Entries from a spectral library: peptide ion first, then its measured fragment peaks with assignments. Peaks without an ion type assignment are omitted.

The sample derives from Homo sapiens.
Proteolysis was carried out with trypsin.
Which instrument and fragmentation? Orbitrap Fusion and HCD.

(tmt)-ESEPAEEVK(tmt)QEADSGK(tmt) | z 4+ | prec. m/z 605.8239
[230.170, 100] <cleaved tag>
[359.213, 7] <b1>
[376.275, 54] <y1>
[433.297, 28] <y2>
[446.245, 6] <b2>
[520.329, 27] <y3>
[547.289, 12] <a3>
[575.284, 71] <b3>
[615.364, 9] <K(tmt)QE internal>
[635.354, 26] <y4>
[651.877, 8] <y8-H2O 2+>
[652.371, 6] <y8-NH3 2+>
[660.878, 15] <y8 2+>
[672.345, 6] <b4>
[706.389, 17] <y5>
[710.414, 6] <y9 2+>
[729.397, 17] <b9 2+>
[743.376, 28] <b5>
[830.458, 9] <y11-H2O 2+>
[830.965, 11] <y11-H2O 2+ 13C>
[831.472, 21] <y11-H2O 2+ 13C2>
[872.419, 12] <b6>
[1001.462, 12] <b7>
Confidence: 0.99

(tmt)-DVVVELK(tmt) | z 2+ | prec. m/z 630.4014
[199.143, 4] <VV internal>
[230.169, 93] <cleaved tag>
[345.196, 100] <b1>
[376.274, 49] <y1>
[416.269, 31] <a2>
[444.264, 78] <b2>
[489.358, 45] <y2>
[515.338, 18] <a3>
[543.332, 85] <b3>
[600.388, 7] <y3-H2O>
[614.407, 10] <a4>
[618.401, 41] <y3>
[642.398, 46] <b4>
[717.469, 47] <y4>
[743.452, 6] <a5>
[771.442, 60] <b5>
[816.541, 34] <y5>
[884.525, 19] <b6>
[915.603, 19] <y6>
Confidence: 0.99

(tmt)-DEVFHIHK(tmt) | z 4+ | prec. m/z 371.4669
[120.080, 67] <F immonium>
[223.154, 35] <HI-CO internal>
[230.169, 45] <cleaved tag>
[251.150, 20] <HI internal>
[257.139, 14] <FH-CO internal>
[257.171, 26] <y2 2+>
[285.134, 70] <FH internal>
[304.185, 2] <y5 3+>
[313.711, 12] <y3 2+>
[345.196, 84] <b1>
[376.275, 65] <y1>
[382.242, 19] <y4 2+>
[384.202, 5] <VFH internal>
[398.216, 20] <FHI internal>
[446.244, 48] <a2>
[455.775, 16] <y5 2+>
[474.238, 100] <b2>
[513.333, 96] <y2>
[545.310, 7] <a3>
[573.307, 17] <b3>
[609.388, 2] <y3-NH3>
[626.415, 44] <y3>
[720.370, 9] <b4>
Confidence: 0.99

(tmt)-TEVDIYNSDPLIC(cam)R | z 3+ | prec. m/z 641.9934
[133.043, 10] <C(cam) immonium>
[136.075, 78] <Y immonium>
[158.093, 5] <y1-NH3>
[175.119, 29] <y1>
[183.149, 6] <PL-CO internal>
[202.081, 3] <NS internal>
[211.143, 9] <PL internal>
[230.169, 16] <cleaved tag>
[318.120, 9] <y2-NH3>
[324.230, 3] <PLI internal>
[329.688, 5] <y5 2+>
[331.218, 4] <b1>
[335.149, 8] <y2>
[431.203, 3] <y3-NH3>
[448.233, 10] <y3>
[460.262, 12] <b2>
[561.312, 10] <y4>
[658.369, 70] <y5>
[674.354, 100] <b4>
[759.441, 5] <a5>
[773.399, 3] <y6>
[787.440, 26] <b5>
[950.502, 6] <b6>
[974.472, 5] <y8>
Confidence: 0.99

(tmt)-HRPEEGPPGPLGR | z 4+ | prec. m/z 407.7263
[155.081, 6] <GP internal>
[158.092, 7] <y1-NH3>
[175.118, 19] <y1>
[183.149, 6] <PL-CO internal>
[211.144, 2] <PL internal>
[215.113, 5] <y2-NH3>
[221.641, 12] <y4 2+>
[230.170, 5] <cleaved tag>
[232.140, 10] <y2>
[262.169, 2] <b2 2+>
[293.492, 2] <b5 3+>
[312.499, 2] <b6 3+>
[345.228, 16] <y3>
[366.703, 2] <b4-NH3 2+>
[375.217, 7] <b4 2+>
[425.248, 2] <y4-NH3>
[431.726, 2] <y9-NH3 2+>
[439.737, 15] <b5 2+>
[442.276, 15] <y4>
[459.245, 2] <b6-H2O 2+>
[459.735, 3] <b6-NH3 2+>
[468.247, 100] <b6 2+>
[499.298, 17] <y5>
[506.304, 4] <b2-NH3>
[508.261, 5] <b7-NH3 2+>
[516.773, 17] <b7 2+>
[565.301, 5] <b8 2+>
[593.809, 9] <b9 2+>
[596.351, 10] <y6>
[918.467, 2] <b6-NH3>
[935.481, 2] <b6>
Confidence: 0.99

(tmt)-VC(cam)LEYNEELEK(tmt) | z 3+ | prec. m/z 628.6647
[136.075, 76] <Y immonium>
[216.097, 5] <NE-CO internal>
[226.083, 8] <NE-H2O internal>
[230.170, 100] <cleaved tag>
[244.091, 11] <NE internal>
[278.113, 9] <YN internal>
[301.244, 7] <a1>
[329.239, 17] <b1>
[376.275, 78] <y1>
[461.270, 9] <a2>
[487.308, 18] <y2-H2O>
[489.269, 37] <b2>
[505.317, 72] <y2>
[574.358, 14] <a3>
[602.353, 36] <b3>
[618.401, 44] <y3>
[703.403, 22] <a4>
[729.435, 7] <y4-H2O>
[731.395, 93] <b4>
[747.440, 18] <y4>
[866.465, 7] <a5>
[876.485, 8] <y5>
[894.456, 27] <b5>
[1008.499, 15] <b6>
[1137.547, 7] <b7>
Confidence: 0.99